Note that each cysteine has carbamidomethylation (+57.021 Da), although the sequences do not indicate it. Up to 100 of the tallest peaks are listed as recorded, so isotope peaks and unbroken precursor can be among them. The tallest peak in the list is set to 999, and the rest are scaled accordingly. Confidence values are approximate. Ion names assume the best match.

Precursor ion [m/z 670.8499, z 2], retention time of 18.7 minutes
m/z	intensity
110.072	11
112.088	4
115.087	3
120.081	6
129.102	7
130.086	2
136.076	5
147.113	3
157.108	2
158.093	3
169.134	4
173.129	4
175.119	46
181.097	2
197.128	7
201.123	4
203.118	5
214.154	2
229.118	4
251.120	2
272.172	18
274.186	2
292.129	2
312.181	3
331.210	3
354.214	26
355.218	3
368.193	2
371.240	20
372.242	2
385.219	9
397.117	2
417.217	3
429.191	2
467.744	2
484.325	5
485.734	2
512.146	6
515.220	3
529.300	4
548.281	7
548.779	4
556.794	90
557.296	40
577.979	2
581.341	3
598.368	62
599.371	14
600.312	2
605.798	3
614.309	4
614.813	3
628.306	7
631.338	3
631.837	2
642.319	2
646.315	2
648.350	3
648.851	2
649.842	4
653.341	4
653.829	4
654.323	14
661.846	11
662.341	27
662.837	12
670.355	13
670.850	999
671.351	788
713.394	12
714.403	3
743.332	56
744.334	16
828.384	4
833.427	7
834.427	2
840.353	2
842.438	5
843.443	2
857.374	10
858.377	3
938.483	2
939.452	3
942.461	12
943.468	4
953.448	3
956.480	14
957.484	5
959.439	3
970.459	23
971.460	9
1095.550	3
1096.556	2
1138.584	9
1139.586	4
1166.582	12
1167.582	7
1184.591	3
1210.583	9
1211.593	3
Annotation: 112.088 is imm(R-17) | 157.108 is y1-18 | 158.093 is y1-17 | 169.134 is internal-PV-28 | 175.119 is y1 | 197.128 is internal-PV | 201.123 is a2 | 229.118 is b2 | 274.186 is y2 | 354.214 is y3-17 | 355.218 is y3-17 M+1 | 368.193 is b3-17 | 371.240 is y3 | 372.242 is y3 M+1 | 385.219 is b3 | 429.191 is b7(2+) | 484.325 is y4 | 485.734 is b8(2+) | 515.220 is internal-DRNE | 548.281 is y9-17(2+) | 548.779 is y9-17(2+) M+1 | 556.794 is y9(2+) | 557.296 is y9(2+) M+1 | 581.341 is y5-17 | 598.368 is y5 | 599.371 is y5 M+1 | 600.312 is a5 | 605.798 is y10-17(2+) | 614.309 is y10(2+) | 614.813 is y10(2+) M+1 | 628.306 is b5 | 661.846 is prec-18(2+) | 662.341 is prec-17(2+) | 662.837 is prec-17(2+) M+1 | 670.850 is prec(2+) | 671.351 is prec(2+) M+1 | 713.394 is y6 | 714.403 is y6 M+1 | 743.332 is b6 | 744.334 is b6 M+1 | 840.353 is b7-17 | 842.438 is y7 | 843.443 is y7 M+1 | 857.374 is b7 | 858.377 is b7 M+1 | 939.452 is y8-17 | 942.461 is a8 | 943.468 is a8 M+1 | 956.480 is y8 | 957.484 is y8 M+1 | 970.459 is b8 | 971.460 is b8 M+1 | 1095.550 is y9-17 | 1096.556 is y9-17 M+1 | 1138.584 is a10 | 1139.586 is a10 M+1 | 1166.582 is b10 | 1167.582 is b10 M+1 | 1210.583 is y10-17 | 1211.593 is y10-17 M+1
Putative peptide: IDRNEDNLPVR
Confidence: 99%
Next best: -
Calculated mass: 1339.6844 Da
Error: +0.6 ppm
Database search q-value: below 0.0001
Protein: GTPase HflX (hflX, A0A6L9JUR6)
Protein's organism: Photorhabdus laumondii
Measured neutral mass: 1339.685 Da

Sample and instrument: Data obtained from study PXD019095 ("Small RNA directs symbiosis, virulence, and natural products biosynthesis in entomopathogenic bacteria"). This one is from Photorhabdus laumondii. Enzyme: trypsin. Mass spectrometer used: Q Exactive.